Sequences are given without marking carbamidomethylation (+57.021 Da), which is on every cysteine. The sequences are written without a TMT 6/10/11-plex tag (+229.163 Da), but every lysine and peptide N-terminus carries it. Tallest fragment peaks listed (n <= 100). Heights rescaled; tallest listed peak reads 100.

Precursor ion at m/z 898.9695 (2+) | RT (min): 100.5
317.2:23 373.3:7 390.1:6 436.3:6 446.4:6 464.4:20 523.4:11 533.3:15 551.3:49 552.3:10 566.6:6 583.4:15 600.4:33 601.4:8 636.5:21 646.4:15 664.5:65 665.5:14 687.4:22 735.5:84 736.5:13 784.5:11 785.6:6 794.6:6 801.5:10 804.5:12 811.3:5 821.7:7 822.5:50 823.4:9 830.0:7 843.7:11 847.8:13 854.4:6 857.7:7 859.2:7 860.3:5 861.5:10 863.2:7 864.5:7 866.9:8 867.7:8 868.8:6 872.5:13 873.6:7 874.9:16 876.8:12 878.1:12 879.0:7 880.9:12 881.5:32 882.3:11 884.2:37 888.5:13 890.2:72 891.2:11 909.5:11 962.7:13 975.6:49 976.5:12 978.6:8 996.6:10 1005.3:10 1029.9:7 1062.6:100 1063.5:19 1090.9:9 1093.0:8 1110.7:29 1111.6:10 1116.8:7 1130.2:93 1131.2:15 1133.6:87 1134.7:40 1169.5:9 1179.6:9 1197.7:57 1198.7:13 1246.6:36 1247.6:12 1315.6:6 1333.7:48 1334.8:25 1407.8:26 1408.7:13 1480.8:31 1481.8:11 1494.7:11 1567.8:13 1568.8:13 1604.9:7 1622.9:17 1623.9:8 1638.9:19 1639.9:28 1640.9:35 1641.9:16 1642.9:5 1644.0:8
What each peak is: [(317.2, "b1"), (373.3, "y3-NH3"), (390.1, "y3"), (446.4, "b2-H2O"), (464.4, "b2"), (523.4, "a3"), (533.3, "b3-H2O"), (551.3, "b3"), (552.3, "b3 13C"), (583.4, "y5-NH3"), (600.4, "y5"), (601.4, "y5 13C"), (636.5, "a4"), (646.4, "b4-H2O"), (664.5, "b4"), (665.5, "b4 13C"), (687.4, "y6"), (735.5, "b5"), (736.5, "b5 13C"), (794.6, "a6"), (801.5, "y7"), (804.5, "b6-H2O"), (822.5, "b6"), (823.4, "b6 13C"), (888.5, "y8"), (890.2, "prec-H2O^2"), (909.5, "b7"), (975.6, "y9"), (976.5, "y9 13C"), (978.6, "b8-H2O"), (996.6, "b8"), (1062.6, "y10"), (1063.5, "y10 13C"), (1110.7, "b9"), (1111.6, "b9 13C"), (1133.6, "y11"), (1134.7, "y11 13C"), (1179.6, "b10-H2O"), (1197.7, "b10"), (1198.7, "b10 13C"), (1246.6, "y12"), (1247.6, "y12 13C"), (1315.6, "y13-H2O"), (1333.7, "y13"), (1334.8, "y13 13C"), (1407.8, "b12"), (1408.7, "b12 13C"), (1480.8, "y14"), (1481.8, "y14 13C"), (1494.7, "b13"), (1604.9, "b14-H2O"), (1622.9, "b14"), (1623.9, "b14 13C")]
Shortlist:
1. SFSLASSSNSPISQR [0.99]
PTMs: only the fixed ones
Theoretical neutral mass: 1795.9267 Da
Explained intensity: 68%
Taxon: Homo sapiens
Observed mass: 1795.924 Da
Order not shown by the fragments: P11-I12

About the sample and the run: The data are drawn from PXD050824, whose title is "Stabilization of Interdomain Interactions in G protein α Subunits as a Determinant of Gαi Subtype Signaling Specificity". Sample source (organism): Homo sapiens. The proteins were cleaved with trypsin. Precursors were fragmented using CID; instrument: Orbitrap Fusion. The fragment scans are low resolution (about ±0.5 m/z).